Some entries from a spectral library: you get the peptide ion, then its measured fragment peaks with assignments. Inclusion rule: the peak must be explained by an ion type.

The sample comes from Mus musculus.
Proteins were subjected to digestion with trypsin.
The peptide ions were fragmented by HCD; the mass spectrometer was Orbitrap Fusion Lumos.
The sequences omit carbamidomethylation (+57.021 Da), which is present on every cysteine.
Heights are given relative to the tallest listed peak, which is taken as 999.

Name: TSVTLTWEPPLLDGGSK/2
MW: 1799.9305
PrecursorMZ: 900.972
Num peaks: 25
159.091 37 immonium W
187.144 35 internal TL-28
189.087 32 b2
201.122 31 internal VT
215.138 43 internal TL
270.144 92 b3-18
298.175 25 internal TLT-18
308.197 25 internal PPL
316.184 28 internal TLT
348.189 71 y4
371.191 98 b4-18
389.201 56 b4
463.214 55 y5
484.270 49 b5-18
536.305 79 internal PPLLD
576.299 70 y6
585.318 27 b6-18
786.438 94 y8
865.474 67 y9-18
883.486 999 y9
994.516 99 y10-18
1012.530 144 y10
1198.610 137 y11
1299.655 157 y12
1300.661 181 y12 M+1
Probability correct: 99%